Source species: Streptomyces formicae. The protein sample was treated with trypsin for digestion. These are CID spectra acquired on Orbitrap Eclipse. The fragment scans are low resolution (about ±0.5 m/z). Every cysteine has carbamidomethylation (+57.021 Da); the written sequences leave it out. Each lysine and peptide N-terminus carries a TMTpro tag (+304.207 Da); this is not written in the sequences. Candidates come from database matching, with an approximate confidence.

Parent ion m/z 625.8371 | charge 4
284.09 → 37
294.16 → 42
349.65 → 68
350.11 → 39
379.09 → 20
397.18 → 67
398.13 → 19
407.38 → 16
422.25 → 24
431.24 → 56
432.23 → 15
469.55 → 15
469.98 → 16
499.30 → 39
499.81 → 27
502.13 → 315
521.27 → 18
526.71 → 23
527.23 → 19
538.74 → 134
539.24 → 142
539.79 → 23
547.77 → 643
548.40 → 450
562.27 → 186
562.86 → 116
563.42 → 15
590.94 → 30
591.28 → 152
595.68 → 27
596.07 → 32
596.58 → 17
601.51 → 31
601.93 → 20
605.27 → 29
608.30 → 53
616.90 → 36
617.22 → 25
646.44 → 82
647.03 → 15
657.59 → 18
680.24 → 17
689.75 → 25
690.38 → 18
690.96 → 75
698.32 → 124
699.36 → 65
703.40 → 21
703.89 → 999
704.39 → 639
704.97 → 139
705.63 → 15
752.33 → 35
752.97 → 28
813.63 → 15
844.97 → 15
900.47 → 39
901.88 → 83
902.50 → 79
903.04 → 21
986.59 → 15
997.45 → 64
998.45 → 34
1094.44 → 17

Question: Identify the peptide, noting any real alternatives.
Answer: KDEAAPADPPSDPAVQQR 0.99

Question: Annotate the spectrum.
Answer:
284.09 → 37 unknown
294.16 → 42 unknown
349.65 → 68 y6++
350.11 → 39 unknown
379.09 → 20 unknown
397.18 → 67 unknown
398.13 → 19 unknown
407.38 → 16 unknown
422.25 → 24 unknown
431.24 → 56 y3
432.23 → 15 y3 13C
469.55 → 15 unknown
469.98 → 16 unknown
499.30 → 39 y9++
499.81 → 27 unknown
502.13 → 315 unknown
521.27 → 18 unknown
526.71 → 23 unknown
527.23 → 19 unknown
538.74 → 134 y10-H2O++
539.24 → 142 unknown
539.79 → 23 unknown
547.77 → 643 y10++
548.40 → 450 unknown
562.27 → 186 b5++
562.86 → 116 unknown
563.42 → 15 unknown
590.94 → 30 unknown
591.28 → 152 unknown
595.68 → 27 unknown
596.07 → 32 unknown
596.58 → 17 unknown
601.51 → 31 y5
601.93 → 20 unknown
605.27 → 29 y11++
608.30 → 53 unknown
616.90 → 36 unknown
617.22 → 25 unknown
646.44 → 82 b7++
647.03 → 15 unknown
657.59 → 18 unknown
680.24 → 17 unknown
689.75 → 25 unknown
690.38 → 18 unknown
690.96 → 75 unknown
698.32 → 124 y6
699.36 → 65 y6 13C
703.40 → 21 unknown
703.89 → 999 b8++
704.39 → 639 unknown
704.97 → 139 unknown
705.63 → 15 unknown
752.33 → 35 unknown
752.97 → 28 unknown
813.63 → 15 unknown
844.97 → 15 unknown
900.47 → 39 y8
901.88 → 83 b12++
902.50 → 79 unknown
903.04 → 21 unknown
986.59 → 15 unknown
997.45 → 64 y9
998.45 → 34 y9 13C
1094.44 → 17 unknown

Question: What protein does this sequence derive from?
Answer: Sec-independent protein translocase protein TatA (tatA, A0A291Q4M5), residues 52 to 69.

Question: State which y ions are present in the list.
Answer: y3, y5, y6, y8, y9, y10 and y11.

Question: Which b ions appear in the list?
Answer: b5, b7, b8 and b12.

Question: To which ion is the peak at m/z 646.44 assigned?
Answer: m/z 646.44 is assigned as b7++, that is, the first 7 residues (KDEAAPA), charge 2+.